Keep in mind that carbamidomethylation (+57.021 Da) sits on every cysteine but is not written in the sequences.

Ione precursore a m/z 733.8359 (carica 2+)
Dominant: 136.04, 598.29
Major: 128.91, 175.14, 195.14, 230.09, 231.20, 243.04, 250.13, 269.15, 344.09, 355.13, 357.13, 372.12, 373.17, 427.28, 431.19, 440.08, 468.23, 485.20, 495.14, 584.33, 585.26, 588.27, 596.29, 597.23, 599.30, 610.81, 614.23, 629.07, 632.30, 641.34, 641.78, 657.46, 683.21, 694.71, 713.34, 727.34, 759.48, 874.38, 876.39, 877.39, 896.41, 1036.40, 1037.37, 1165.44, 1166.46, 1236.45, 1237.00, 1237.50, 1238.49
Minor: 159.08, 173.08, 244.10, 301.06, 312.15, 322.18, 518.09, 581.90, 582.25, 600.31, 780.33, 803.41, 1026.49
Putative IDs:
1. QNEIELVEENYS - 0.98
Modified residues: none; Molecular formula: C62H95N15O26; Theoretical neutral mass: 1465.6573 Da; Mass error: -0.0 ppm; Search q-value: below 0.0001; Organism: Trichodesmium erythraeum; Observed mass: 1465.657 Da; Stretches of unproven order: Q1-N2, E8-N10, Y11-S12
Peak labels: 136.04 is immonium Y, 243.04 is b2, 269.15 is y2, 344.09 is a3, 355.13 is b3-NH3, 372.12 is b3, 468.23 is b4-NH3, 485.20 is b4, 495.14 is y4-NH3, 596.29 is b5-H2O, 597.23 is b5-NH3, 614.23 is b5, 641.34 is y5, 727.34 is b6

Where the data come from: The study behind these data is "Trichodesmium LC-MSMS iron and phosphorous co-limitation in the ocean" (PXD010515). Species: Trichodesmium erythraeum IMS101. The sample: strain: IMS101. Peptides were produced with trypsin as the protease. Recorded on Orbitrap Fusion. Fragment tolerance: 0.5 m/z.